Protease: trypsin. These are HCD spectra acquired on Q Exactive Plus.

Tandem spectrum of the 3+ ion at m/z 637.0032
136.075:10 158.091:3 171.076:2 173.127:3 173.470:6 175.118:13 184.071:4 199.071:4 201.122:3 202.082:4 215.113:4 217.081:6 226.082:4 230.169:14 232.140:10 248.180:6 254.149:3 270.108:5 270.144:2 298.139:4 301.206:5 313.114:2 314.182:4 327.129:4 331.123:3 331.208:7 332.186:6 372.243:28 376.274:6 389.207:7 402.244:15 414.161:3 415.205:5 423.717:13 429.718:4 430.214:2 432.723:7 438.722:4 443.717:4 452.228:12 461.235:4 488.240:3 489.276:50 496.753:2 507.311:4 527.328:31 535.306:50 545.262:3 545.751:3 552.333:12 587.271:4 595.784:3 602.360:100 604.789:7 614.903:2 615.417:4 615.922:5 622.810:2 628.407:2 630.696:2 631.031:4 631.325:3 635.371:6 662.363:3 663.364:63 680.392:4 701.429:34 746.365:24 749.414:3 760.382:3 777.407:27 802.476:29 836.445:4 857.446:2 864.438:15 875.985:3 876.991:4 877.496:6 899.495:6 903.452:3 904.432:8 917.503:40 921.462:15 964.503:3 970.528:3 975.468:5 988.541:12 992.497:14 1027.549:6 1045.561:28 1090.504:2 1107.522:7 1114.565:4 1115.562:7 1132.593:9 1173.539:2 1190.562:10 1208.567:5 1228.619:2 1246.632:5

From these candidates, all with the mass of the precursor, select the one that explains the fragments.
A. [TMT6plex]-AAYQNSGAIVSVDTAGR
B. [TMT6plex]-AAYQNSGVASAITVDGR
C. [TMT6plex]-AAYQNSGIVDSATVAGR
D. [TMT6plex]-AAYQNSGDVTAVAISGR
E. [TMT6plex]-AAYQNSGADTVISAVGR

Candidate E, [TMT6plex]-AAYQNSGADTVISAVGR. b and y ions with a match: 15 for A, 13 for B, 14 for C, 14 for D and 23 for E.

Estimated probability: 0.99
Explained peaks: 175.118 [y(1)]; 232.140 [y(2)]; 331.208 [y(3)]; 402.244 [y(4)]; 489.276 [y(5)]; 602.360 [y(6)]; 701.429 [y(7)]; 802.476 [y(8)]; 917.503 [y(9)]; 988.541 [y(10)]; 1045.561 [y(11)]; 1132.593 [y(12)]; 1246.632 [y(13)]; 301.206 [b(1)]; 372.243 [b(2)]; 535.306 [b(3)]; 663.364 [b(4)]; 777.407 [b(5)]; 864.438 [b(6)]; 921.462 [b(7)]; 992.497 [b(8)]; 1107.522 [b(9)]; 1208.567 [b(10)]; 158.091 [y(1)-NH3]; 215.113 [y(2)-NH3]; 314.182 [y(3)-NH3]; 899.495 [y(9)-H2O]; 970.528 [y(10)-H2O]; 1027.549 [y(11)-H2O]; 1115.562 [y(12)-NH3]; 1228.619 [y(13)-H2O]; 760.382 [b(5)-NH3]; 903.452 [b(7)-H2O]; 904.432 [b(7)-NH3]; 975.468 [b(8)-NH3]; 1090.504 [b(9)-NH3]; 1190.562 [b(10)-H2O]; 507.311 [a(3)]; 635.371 [a(4)]; 749.414 [a(5)]; 836.445 [a(6)]; 964.503 [a(8)]; 631.325 [p-NH3+++]; 173.127 [int(TV-CO)]; 184.071 [int(NS-H2O)]; 199.071 [int(DT-H2O)]; 201.122 [int(TV)]; 202.082 [int(NS)]; 217.081 [int(DT)]; 331.123 [int(SGAD)]; 136.075 [imm Y]; 230.169 [whole tag]